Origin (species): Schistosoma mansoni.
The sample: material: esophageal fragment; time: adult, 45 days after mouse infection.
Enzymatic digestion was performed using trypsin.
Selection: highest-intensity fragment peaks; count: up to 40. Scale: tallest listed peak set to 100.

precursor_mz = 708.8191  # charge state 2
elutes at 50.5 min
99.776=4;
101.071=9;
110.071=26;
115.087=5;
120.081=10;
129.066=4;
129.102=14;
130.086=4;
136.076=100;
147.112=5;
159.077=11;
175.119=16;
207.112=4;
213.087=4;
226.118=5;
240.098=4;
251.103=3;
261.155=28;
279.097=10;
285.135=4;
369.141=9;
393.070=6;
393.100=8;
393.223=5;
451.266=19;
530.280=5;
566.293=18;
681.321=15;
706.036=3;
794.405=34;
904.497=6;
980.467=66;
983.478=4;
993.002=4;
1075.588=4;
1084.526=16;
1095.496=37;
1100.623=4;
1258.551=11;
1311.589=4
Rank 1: SAYDGELDDIYR (confidence 99%)
Elemental formula: C61H89N15O24
Theoretical neutral mass: 1415.6205 Da
Error: +2.2 ppm
Bond coverage: 8 of 11
Observed mass: 1415.624 Da
Order not fixed by the main ion series: S1-A2, G5-E6, I10-Y11
Fragment assignments: immonium Y (136.076), b2 (159.077), y1 (175.119), internal YD-28 (251.103), internal YD (279.097), y3 (451.266), y4 (566.293), y5 (681.321), y6 (794.405), y8 (980.467), y9 (1095.496), y10 (1258.551), y11-18 (1311.589)